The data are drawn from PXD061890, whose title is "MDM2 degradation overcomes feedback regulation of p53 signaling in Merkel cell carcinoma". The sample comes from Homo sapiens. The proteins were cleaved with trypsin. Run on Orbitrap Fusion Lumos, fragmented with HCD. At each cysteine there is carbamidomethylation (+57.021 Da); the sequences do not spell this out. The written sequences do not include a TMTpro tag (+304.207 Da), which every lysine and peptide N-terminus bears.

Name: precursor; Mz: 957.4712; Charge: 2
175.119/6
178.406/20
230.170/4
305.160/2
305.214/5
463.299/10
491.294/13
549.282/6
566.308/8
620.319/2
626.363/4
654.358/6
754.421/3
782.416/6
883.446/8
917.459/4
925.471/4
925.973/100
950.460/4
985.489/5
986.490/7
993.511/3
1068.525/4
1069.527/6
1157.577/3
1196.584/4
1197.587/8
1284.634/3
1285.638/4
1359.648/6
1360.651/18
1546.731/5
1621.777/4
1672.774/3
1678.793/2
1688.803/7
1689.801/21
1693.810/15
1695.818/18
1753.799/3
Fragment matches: 491.294 -> b1, 463.299 -> a1, 566.308 -> y4, 175.119 -> y1, 549.282 -> y4-NH3, 782.416 -> b3, 1359.648 -> y11-CH4SO, 654.358 -> b2, 305.214 -> tag ion, 985.489 -> y8, 626.363 -> a2, 1196.584 -> y10-CH4SO, 1285.638 -> b8-CH4SO iso1, 1068.525 -> y9-CH4SO, 925.471 -> p-CH4SO 2+, 754.421 -> a3, 993.511 -> b6-CH4SO, 1284.634 -> b8-CH4SO, 305.160 -> y2-NH3
Rank 1: WYQM(ox)GAYQPFFR
ID confidence: very strong, 99%
Mods: oxidation on M4
Error: +1.2 ppm
Intensity explained: 28%
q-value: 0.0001
Species: Homo sapiens